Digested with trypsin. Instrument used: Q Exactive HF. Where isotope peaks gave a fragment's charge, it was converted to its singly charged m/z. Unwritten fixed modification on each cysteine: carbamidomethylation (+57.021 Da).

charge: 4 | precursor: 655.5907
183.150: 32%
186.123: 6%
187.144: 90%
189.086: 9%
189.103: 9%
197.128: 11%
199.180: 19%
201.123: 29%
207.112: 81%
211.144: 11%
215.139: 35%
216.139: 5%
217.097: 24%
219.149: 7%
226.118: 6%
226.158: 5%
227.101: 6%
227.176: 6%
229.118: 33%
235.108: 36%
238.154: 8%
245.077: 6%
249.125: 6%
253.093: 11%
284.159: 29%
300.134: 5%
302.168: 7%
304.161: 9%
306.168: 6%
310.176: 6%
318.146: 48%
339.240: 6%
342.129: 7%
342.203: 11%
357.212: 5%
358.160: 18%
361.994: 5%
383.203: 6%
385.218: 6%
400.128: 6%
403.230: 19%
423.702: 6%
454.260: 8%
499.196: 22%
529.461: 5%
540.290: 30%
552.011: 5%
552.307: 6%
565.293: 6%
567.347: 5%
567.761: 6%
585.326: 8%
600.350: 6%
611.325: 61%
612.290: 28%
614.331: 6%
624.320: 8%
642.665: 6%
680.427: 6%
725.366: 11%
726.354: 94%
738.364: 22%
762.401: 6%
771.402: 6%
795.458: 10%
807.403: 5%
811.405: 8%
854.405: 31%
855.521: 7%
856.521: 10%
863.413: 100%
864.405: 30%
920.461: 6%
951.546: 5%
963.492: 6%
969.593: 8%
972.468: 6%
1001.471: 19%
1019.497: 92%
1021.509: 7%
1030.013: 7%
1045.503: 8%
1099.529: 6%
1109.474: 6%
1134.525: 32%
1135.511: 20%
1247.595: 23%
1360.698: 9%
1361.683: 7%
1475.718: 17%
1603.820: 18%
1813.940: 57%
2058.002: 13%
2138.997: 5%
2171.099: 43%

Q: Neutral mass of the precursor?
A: Subtract 1.00728 from the m/z and multiply the result by 4: 2618.334 Da.

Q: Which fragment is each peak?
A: y2 +ER = 304.161, y3 +V = 403.230, y4 +H = 540.290, y5 +A = 611.325, y5 2+ = 306.168, y6 +D = 726.354, y7 +H = 863.413, y9 +GV = 1019.497, y10 +D = 1134.525, y10 2+ = 567.761, y11 +L = 1247.595, y11 2+ = 624.320, y12 +I = 1360.698, y13 +D = 1475.718, y13 2+ = 738.364, y14 +K = 1603.820, y16 +PI = 1813.940, y18 +DE = 2058.002, y19 +L = 2171.099, b2 +FS = 235.108, y3-H2O = 385.218, y7-NH3 2+ = 423.702, y9-H2O = 1001.471, y17-NH3 2+ = 963.492, b2-H2O = 217.097, b3-H2O = 318.146, a2 = 207.112, internal PI-CO = 183.150, internal TI-CO = 187.144, internal ST = 189.086, internal TI-H2O = 197.128, internal IL-CO = 199.180, internal LD-CO = 201.123, internal PI = 211.144, internal TI = 215.139, internal EP = 227.101, internal IL = 227.176, internal LD = 229.118, internal DE = 245.077, internal HD = 253.093, internal STI-H2O = 284.159, internal STI = 302.168, internal PIK = 339.240, internal DEP = 342.129, internal ILD = 342.203, internal IKD = 357.212, internal LDE = 358.160, internal PIKDI = 567.347, internal TI M+1 = 216.139

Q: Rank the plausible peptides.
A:
  FSTILDEPIKDILDGVHDAHVER 0.99

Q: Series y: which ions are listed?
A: y2, y3, y4, y5, y6, y7, y9, y10, y11, y12, y13, y14, y16, y18 and y19.

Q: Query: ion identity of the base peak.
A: m/z 863.413 represents y7, namely the last 7 residues (HDAHVER), charge 1+.

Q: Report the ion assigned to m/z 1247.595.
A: The peak at m/z 1247.595 is assigned to y11, which represents the last 11 residues (LDGVHDAHVER), charge 1+.